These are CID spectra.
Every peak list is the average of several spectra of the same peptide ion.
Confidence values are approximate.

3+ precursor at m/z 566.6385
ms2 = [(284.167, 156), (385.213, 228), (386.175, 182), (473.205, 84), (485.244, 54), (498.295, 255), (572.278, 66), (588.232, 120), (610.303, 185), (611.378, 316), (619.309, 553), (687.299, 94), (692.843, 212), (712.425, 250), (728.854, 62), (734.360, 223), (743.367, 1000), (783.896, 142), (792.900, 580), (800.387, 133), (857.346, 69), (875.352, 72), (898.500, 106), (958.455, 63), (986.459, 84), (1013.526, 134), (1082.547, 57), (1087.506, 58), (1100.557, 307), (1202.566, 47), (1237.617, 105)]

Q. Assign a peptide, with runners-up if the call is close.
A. IVTFHSDWTLLTHK, 0.99

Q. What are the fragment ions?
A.
* 743.367 = y12++
* 792.900 = y13++
* 619.309 = y10++
* 611.378 = y5
* 1100.557 = y9
* 498.295 = y4
* 712.425 = y6
* 385.213 = y3
* 734.360 = y12-H2O++
* 692.843 = y11++
* 610.303 = y10-H2O++
* 386.175 = TFH internal
* 284.167 = y2
* 783.896 = y13-H2O++
* 1013.526 = y8
* 800.387 = b7
* 898.500 = y7
* 1237.617 = y10
* 986.459 = b8
* 473.205 = TFHS internal
* 958.455 = a8
* 1087.506 = b9
* 1082.547 = y9-H2O
* 485.244 = VTFH internal

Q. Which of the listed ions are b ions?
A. b7, b8 and b9.

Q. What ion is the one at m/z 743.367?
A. The identity of the m/z 743.367 peak is y12++: the last 12 residues (TFHSDWTLLTHK), charge 2+.

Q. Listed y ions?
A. y2, y3, y4, y5, y6, y7, y8, y9, y10, y11, y12 and y13.